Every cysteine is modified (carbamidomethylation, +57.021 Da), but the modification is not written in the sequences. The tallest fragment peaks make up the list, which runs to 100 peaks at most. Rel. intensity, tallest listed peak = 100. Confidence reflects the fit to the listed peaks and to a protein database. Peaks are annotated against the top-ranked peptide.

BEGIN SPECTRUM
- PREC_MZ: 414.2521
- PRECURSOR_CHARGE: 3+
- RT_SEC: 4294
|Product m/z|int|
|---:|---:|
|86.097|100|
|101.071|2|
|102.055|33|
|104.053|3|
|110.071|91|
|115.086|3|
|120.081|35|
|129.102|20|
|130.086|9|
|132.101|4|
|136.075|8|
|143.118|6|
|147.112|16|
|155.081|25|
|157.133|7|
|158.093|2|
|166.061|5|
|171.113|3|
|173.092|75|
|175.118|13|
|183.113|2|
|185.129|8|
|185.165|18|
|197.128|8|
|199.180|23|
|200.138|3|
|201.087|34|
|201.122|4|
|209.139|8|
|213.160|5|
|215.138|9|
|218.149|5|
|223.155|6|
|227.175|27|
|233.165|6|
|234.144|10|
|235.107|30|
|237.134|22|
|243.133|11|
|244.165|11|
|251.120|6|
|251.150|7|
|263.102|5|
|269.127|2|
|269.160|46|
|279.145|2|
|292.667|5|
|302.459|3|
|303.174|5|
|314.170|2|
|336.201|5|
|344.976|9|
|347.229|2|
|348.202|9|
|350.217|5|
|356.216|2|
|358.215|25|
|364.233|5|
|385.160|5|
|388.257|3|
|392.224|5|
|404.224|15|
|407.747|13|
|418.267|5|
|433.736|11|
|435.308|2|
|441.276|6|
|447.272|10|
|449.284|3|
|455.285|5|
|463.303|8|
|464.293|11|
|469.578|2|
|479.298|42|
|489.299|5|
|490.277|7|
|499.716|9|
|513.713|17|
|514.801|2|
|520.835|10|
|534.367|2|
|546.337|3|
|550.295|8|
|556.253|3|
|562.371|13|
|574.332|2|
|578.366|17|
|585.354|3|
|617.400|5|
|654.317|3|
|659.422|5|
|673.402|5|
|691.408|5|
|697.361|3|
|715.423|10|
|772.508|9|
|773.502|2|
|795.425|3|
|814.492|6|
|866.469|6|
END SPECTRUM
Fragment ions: 86.097 immonium L/I; 102.055 immonium E; 110.071 immonium H; 132.101 y1+; 173.092 a2+; 185.165 int(LV-CO); 197.128 int(VP); 199.180 int(LL-CO); 201.087 b2+; 209.139 int(VH-CO); 213.160 int(LV); 215.138 int(EL-CO); 227.175 int(LL); 237.134 int(VH); 243.133 int(EL); 251.150 y2-H2O+; 269.160 y2+; 314.170 b3+; 336.201 int(VHV); 348.202 int(PIH); 350.217 int(LVH); 356.216 int(ELL); 358.215 y6++; 364.233 y3-H2O+; 407.747 y7++; 447.272 int(HVPI); 449.284 int(LVHV); 455.285 int(ELLV); 463.303 int(LLVH); 464.293 y8++; 479.298 y4+; 520.835 y9++; 578.366 y5+; 585.354 y10++; 715.423 y6+; 814.492 y7+
Call: AELLVHVPIHI
Confidence: very high, 99%
Modifications: none | Formula: C59H97N15O14 | Theoretical neutral mass: 1239.7339 Da | Mass error: +0.4 ppm | Cleavages seen: 9 of 10 | Observed mass: 1239.734 Da | Order not shown by the fragments: P8-I9

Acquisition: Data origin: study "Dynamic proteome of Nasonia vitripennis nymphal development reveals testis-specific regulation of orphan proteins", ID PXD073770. The sample was sourced from Nasonia vitripennis. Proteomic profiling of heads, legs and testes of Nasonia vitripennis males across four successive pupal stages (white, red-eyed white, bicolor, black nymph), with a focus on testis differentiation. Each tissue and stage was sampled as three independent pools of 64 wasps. The protease used was trypsin. Spectra were acquired on Q Exactive HF.